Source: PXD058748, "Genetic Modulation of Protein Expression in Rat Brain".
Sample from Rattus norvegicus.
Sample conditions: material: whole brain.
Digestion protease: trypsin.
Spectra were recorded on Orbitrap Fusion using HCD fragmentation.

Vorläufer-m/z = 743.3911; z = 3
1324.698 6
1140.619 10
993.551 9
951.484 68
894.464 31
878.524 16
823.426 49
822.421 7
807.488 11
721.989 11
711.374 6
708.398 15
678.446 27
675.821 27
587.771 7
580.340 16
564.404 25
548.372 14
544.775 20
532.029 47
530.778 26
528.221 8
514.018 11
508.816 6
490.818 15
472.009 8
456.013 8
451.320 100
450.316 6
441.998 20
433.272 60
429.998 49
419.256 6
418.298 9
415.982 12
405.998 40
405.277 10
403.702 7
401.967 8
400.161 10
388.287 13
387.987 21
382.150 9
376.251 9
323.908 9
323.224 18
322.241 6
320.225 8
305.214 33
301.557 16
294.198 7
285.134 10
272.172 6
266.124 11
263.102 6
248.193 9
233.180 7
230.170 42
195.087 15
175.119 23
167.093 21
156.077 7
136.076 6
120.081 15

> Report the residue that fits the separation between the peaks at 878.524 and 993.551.
Delta = 115.027; match: aspartate (D) (residue mass 115.027).

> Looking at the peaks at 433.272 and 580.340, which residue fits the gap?
The step is 147.068; phenylalanine (F) has residue mass 147.068 and matches it.

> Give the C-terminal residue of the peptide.
K = lysine.

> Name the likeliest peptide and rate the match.
(tmtpro)-QFQDAGHFDAENIK(tmtpro) (very strong, 99%)

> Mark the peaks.
imm F	120.081
int(GH-CO)	167.093
int(GH)	195.087
int(FD)	263.102
int(AGH)	266.124
int(HF)	285.134
tag ion	305.214
int(HFD)	400.161
a(1)	405.277
b(1)	433.272
y(1)	451.320
b(7)²⁺	544.775
y(2)	564.404
b(2)	580.340
b(9)²⁺	675.821
y(3)	678.446
b(3)	708.398
y(4)	807.488
b(4)	823.426
y(5)	878.524
b(5)	894.464
b(6)	951.484
y(6)	993.551
y(7)	1140.619

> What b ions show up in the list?
b1, b2, b3, b4, b5, b6, b7 and b9.